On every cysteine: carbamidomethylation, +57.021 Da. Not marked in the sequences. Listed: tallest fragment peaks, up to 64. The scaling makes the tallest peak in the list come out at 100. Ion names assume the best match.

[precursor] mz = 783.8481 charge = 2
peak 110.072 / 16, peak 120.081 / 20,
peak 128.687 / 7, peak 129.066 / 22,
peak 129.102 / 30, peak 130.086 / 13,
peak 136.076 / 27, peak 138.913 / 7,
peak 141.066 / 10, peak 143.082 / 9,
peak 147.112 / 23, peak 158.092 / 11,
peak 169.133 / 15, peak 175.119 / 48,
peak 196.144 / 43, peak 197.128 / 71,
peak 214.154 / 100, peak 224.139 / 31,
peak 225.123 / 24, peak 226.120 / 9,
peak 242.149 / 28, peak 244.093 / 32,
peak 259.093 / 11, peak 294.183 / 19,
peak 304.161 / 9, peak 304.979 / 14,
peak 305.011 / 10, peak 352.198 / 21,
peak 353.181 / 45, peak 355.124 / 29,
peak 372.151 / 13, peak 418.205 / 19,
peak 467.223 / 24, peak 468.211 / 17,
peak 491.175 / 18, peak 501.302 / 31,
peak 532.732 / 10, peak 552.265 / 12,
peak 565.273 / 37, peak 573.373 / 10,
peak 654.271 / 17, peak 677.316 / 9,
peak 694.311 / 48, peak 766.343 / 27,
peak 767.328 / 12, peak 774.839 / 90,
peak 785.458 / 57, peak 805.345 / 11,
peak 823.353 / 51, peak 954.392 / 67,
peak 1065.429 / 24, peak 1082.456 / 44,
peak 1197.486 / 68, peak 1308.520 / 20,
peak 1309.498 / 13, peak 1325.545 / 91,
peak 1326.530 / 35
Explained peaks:
- 175.119: y1
- 304.161: y2
- 418.205: y3
- 565.273: y4
- 694.311: y5
- 823.353: y6
- 954.392: y7
- 1082.456: y8
- 1197.486: y9
- 1325.545: y10
- 242.149: b2
- 158.092: y1-NH3
- 805.345: y6-H2O
- 1065.429: y8-NH3
- 532.732: y8-H2O^2
- 1308.520: y10-NH3
- 654.271: y10-H2O^2
- 224.139: b2-H2O
- 225.123: b2-NH3
- 352.198: b3-H2O
- 353.181: b3-NH3
- 467.223: b4-H2O
- 468.211: b4-NH3
- 214.154: a2
- 774.839: prec-H2O^2
- 244.093: QD internal
- 259.093: EE internal
- 372.151: QDQ internal
- 120.081: F immonium
Best candidate: QIQDQMEEFNER
P(correct): 99%
Calculated mass: 1565.6780 Da
Explained intensity: 63%
Cleavages seen: 10 of 11
Precursor neutral mass: 1565.682 Da

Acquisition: Digested with trypsin. Fragmentation was carried out by HCD, with Q Exactive HF-X as the instrument.